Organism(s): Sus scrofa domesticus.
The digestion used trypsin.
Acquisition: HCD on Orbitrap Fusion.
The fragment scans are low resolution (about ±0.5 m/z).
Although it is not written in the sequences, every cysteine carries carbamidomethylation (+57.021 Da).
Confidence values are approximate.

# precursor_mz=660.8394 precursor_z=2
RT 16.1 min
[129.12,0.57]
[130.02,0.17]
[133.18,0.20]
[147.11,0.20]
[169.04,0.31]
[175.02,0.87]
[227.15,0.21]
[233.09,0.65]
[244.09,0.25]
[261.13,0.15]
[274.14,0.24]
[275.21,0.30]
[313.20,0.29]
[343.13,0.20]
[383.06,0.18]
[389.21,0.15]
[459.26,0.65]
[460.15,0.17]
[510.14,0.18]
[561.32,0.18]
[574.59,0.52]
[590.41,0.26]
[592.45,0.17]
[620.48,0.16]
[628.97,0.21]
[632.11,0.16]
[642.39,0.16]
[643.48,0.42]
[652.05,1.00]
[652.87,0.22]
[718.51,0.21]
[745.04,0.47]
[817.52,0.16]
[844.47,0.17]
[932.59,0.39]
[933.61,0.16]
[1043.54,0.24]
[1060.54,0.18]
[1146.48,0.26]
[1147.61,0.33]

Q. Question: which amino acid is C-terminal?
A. Lysine, written K.

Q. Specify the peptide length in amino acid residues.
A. 11 amino acid residues.

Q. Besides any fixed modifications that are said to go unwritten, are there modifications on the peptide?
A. Yes, the peptide is modified: oxidation on M1.

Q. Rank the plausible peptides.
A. M(+15.99)LQDVQMPSKK (near certain, 99%)

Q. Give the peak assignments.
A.
129.12 → y1-H2O
147.11 → y1
233.09 → a2
261.13 → b2
275.21 → y2
389.21 → b3
459.26 → y4
460.15 → y4 13C
590.41 → y5
652.05 → parent-H2O++
718.51 → y6
817.52 → y7
844.47 → b7-H2O
932.59 → y8
933.61 → y8 13C
1043.54 → y9-NH3
1060.54 → y9

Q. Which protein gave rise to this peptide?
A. Dipeptidyl peptidase 4 (DPP4, P22411), residues 503 to 513; it is shared, with other genes numbering 18.